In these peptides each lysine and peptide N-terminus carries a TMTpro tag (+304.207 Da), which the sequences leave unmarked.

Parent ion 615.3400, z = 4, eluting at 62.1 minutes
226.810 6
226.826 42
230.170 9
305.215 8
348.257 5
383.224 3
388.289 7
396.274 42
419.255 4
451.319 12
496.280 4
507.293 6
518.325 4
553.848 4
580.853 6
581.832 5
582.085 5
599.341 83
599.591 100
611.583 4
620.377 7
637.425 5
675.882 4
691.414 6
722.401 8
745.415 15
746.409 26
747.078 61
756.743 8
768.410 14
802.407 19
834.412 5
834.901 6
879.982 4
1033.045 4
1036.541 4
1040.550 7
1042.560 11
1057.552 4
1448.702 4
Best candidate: AMLANM[Oxidation]RDELSDALKR
Probability correct: 90%
Elemental formula: C91[13C]14H182N26[15N]4O32S2
Theoretical neutral mass: 2457.3329 Da
Mass error: -0.8 ppm
Matched intensity: 50%
Cleavages seen: 6 of 15
Stretches of unproven order: A1-M2, N5-R7, D8-E9, L10-D12, A13-R16
Assignments:
226.810 6 ?
226.826 42 ?
230.170 9 ?
305.215 8 intact tag
348.257 5 a1
383.224 3 ?
388.289 7 ?
396.274 42 y4 2+
419.255 4 ?
451.319 12 ?
496.280 4 ?
507.293 6 b2
518.325 4 ?
553.848 4 y7 2+
580.853 6 ?
581.832 5 ?
582.085 5 ?
599.341 83 precursor-CH4SO 4+
599.591 100 precursor-CH4SO 4+ isotope
611.583 4 ?
620.377 7 b3
637.425 5 ?
675.882 4 y9 2+
691.414 6 b4
722.401 8 ?
745.415 15 y10-NH3 2+
746.409 26 ?
747.078 61 ?
756.743 8 ?
768.410 14 ?
802.407 19 ?
834.412 5 b12 2+
834.901 6 ?
879.982 4 ?
1033.045 4 y15-H2O 2+
1036.541 4 ?
1040.550 7 ?
1042.560 11 ?
1057.552 4 ?
1448.702 4 ?

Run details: Digestion: trypsin. Measured on Orbitrap Fusion Lumos.